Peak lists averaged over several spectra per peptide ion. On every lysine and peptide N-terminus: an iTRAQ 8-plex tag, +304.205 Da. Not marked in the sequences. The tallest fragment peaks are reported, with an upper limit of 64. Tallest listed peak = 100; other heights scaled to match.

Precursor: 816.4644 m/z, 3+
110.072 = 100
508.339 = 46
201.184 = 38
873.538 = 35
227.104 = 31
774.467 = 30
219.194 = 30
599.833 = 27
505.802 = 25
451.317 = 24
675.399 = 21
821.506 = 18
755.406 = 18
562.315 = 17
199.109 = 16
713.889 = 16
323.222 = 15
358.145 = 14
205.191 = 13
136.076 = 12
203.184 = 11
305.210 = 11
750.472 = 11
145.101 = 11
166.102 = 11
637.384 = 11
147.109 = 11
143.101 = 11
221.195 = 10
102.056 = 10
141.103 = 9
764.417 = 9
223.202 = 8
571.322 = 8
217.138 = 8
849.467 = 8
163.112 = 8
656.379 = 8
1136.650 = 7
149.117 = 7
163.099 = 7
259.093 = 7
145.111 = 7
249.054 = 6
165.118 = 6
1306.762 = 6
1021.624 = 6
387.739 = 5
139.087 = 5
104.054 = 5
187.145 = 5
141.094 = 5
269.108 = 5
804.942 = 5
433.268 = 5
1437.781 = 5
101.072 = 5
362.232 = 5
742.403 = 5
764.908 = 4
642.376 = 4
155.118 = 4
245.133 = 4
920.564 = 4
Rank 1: GAEIVVHMGIDTVALEGK - firm
PTMs: only the fixed ones
Formula: C94[13C]14H183N27[15N]2O32S
Monoisotopic mass: 2446.3715 Da
Organism: Escherichia coli
Assignments:
110.072,Imm-H
508.339,y2
873.538,b6
774.467,b5
599.833,b9++
505.802,b7++
451.317,y1
675.399,b4
821.506,y5
755.406,b12-H2O++
562.315,b3
713.889,b11++
305.210,whole tag
750.472,y4
637.384,y3
102.056,Imm-E
764.417,b12++
571.322,b8++
849.467,b14++
656.379,b10++
1136.650,y8
1306.762,y10
1021.624,y7
104.054,Imm-M
269.108,internal HM
804.942,b13-H2O++
433.268,b2
362.232,b1
764.908,b12++ isotope

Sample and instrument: This one is from Escherichia coli. Fragmentation technique: HCD.